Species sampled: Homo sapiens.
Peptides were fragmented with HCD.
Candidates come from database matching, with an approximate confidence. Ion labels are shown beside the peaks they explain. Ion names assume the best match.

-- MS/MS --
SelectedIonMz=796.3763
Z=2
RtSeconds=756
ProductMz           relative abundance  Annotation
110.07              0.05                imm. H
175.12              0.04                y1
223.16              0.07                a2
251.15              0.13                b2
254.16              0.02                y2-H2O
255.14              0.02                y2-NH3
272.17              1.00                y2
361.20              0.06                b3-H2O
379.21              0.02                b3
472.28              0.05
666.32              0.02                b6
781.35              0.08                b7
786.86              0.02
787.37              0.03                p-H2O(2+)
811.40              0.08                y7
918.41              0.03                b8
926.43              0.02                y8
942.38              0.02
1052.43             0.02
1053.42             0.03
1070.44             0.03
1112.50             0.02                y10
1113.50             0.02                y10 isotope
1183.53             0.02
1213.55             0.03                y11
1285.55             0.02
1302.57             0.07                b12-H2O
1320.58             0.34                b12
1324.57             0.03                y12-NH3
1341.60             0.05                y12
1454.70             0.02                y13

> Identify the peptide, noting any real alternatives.
HLQTGEN(deam)HTSVDPR - near certain

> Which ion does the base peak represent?
The signal at m/z 272.17 is annotated y2: the last 2 residues (PR), charge 1+.

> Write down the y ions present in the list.
y1, y2, y7, y8, y10, y11, y12 and y13.